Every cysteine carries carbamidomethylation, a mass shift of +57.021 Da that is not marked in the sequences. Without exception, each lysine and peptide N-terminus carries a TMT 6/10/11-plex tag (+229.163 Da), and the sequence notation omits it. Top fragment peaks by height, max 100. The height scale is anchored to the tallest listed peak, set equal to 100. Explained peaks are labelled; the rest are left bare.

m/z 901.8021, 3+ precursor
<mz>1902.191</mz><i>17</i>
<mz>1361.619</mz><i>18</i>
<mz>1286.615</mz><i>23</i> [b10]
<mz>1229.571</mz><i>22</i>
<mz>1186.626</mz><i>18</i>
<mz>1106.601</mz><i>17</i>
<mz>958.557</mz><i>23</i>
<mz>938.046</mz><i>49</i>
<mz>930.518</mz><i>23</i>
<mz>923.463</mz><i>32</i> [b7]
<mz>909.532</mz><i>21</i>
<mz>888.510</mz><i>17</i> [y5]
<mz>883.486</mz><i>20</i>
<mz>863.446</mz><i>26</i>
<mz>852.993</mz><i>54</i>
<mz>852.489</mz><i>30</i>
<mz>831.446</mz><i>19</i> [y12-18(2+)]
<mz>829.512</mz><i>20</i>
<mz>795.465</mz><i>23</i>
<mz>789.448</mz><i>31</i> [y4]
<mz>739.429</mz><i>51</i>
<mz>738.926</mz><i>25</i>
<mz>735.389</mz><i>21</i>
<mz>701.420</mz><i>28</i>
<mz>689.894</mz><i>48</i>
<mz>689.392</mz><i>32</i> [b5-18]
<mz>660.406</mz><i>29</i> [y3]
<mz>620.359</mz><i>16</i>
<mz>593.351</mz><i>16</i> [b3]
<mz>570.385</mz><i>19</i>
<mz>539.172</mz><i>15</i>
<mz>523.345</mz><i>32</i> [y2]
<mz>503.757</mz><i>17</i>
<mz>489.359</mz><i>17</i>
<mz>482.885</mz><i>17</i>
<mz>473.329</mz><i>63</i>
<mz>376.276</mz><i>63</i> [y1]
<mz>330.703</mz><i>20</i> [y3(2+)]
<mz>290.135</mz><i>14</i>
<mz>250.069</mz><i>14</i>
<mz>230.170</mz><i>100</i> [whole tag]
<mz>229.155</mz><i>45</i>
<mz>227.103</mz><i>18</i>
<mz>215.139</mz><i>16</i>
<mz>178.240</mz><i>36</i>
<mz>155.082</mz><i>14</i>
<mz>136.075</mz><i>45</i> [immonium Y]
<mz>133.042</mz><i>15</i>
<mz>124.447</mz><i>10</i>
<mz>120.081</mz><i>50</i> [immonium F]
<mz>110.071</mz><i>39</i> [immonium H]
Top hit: YTVGGSETFDSLTDLVEHFK, probability 0.90
Chemical formula: C117[13C]8H189N25[15N]2O39
Calculated mass: 2702.3845 Da
Mass error: -0.0 ppm
Explained intensity: 38%
Cleavages seen: 8 of 19
Protein match: Tyrosine-protein phosphatase non-receptor type (PTPN6, A0ABI7YN24)
Observed mass: 2702.384 Da
Residues whose order the peaks leave open: Y1-V3, G4-E7, T8-D10, S11-L15

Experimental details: The sample was obtained from Felis catus. Sample conditions: material: kidney medulla. The peptides result from digestion with trypsin. Mass spectrometer: Orbitrap Fusion Lumos.